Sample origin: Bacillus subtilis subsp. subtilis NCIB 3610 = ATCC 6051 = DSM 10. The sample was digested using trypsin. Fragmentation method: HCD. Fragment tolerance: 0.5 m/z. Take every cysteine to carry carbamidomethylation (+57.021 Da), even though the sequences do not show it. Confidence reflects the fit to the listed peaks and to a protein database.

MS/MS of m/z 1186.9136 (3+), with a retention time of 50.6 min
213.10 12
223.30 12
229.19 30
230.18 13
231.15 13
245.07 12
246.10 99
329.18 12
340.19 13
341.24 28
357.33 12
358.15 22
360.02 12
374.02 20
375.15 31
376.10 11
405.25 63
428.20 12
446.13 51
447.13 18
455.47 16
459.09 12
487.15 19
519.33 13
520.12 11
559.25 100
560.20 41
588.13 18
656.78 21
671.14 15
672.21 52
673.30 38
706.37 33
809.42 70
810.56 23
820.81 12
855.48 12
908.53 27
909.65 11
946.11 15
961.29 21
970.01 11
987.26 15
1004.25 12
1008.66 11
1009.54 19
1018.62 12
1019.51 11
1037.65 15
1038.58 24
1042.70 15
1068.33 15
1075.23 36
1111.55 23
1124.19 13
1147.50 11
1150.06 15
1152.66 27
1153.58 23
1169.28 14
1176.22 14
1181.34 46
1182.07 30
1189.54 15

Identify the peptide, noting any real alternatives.
IDEETTANIGRFEGGTQTNIVCDEVHILAEAR
Certainty: 0.99
Alternative assignments: none close

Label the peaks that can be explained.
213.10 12 n/a
223.30 12 n/a
229.19 30 b2
230.18 13 n/a
231.15 13 n/a
245.07 12 n/a
246.10 99 y2
329.18 12 n/a
340.19 13 b3-H2O
341.24 28 n/a
357.33 12 n/a
358.15 22 b3
360.02 12 n/a
374.02 20 n/a
375.15 31 y3
376.10 11 y3 iso1
405.25 63 y7++
428.20 12 y4-H2O
446.13 51 y4
447.13 18 y4 iso1
455.47 16 n/a
459.09 12 n/a
487.15 19 b4
519.33 13 y9++
520.12 11 n/a
559.25 100 y5
560.20 41 y5 iso1
588.13 18 b5
656.78 21 y11++
671.14 15 n/a
672.21 52 n/a
673.30 38 n/a
706.37 33 y12++
809.42 70 y7
810.56 23 y7 iso1
820.81 12 n/a
855.48 12 n/a
908.53 27 y8
909.65 11 y8 iso1
946.11 15 n/a
961.29 21 n/a
970.01 11 n/a
987.26 15 n/a
1004.25 12 n/a
1008.66 11 n/a
1009.54 19 n/a
1018.62 12 n/a
1019.51 11 n/a
1037.65 15 y9
1038.58 24 n/a
1042.70 15 n/a
1068.33 15 n/a
1075.23 36 n/a
1111.55 23 n/a
1124.19 13 b21++
1147.50 11 n/a
1150.06 15 n/a
1152.66 27 y10
1153.58 23 y10 iso1
1169.28 14 n/a
1176.22 14 n/a
1181.34 46 n/a
1182.07 30 n/a
1189.54 15 n/a